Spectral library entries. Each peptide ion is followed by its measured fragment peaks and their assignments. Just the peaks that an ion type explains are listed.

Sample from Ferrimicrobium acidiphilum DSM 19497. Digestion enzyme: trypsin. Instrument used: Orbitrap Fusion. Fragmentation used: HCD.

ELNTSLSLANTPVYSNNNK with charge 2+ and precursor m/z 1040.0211
527.248 17 b5-H2O
576.276 40 y5
739.342 47 y6
935.458 100 y8
1036.504 33 y9
1150.554 72 y10
1221.584 76 y11
1334.679 24 y12
1421.709 71 y13
1534.788 36 y14
Chance of being right: 99%

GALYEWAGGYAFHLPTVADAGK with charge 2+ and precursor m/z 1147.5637
204.135 8 y2
242.151 18 b3
275.172 20 y3
390.200 13 y4
461.238 21 y5
506.263 9 a5
534.258 11 b5
720.340 8 b6
758.407 100 y8
791.377 14 b7
817.403 10 b15(2+)
871.492 26 y9
880.944 16 y17(2+)
881.446 22 y17(2+) 13C
1008.548 24 y10
1026.996 8 y19(2+)
1027.500 16 y19(2+) 13C
1155.616 15 y11
1226.653 22 y12
1389.714 11 y13
1423.646 21 b13
1446.735 13 y14
1447.744 14 y14 13C
1486.736 8 y15-NH3
1503.761 51 y15
1504.766 54 y15 13C
1536.731 29 b14
1537.731 33 b14 13C
1574.800 40 y16
1760.881 22 y17
1761.880 27 y17 13C
1889.917 9 y18
1890.919 13 y18 13C
Chance of being right: 99%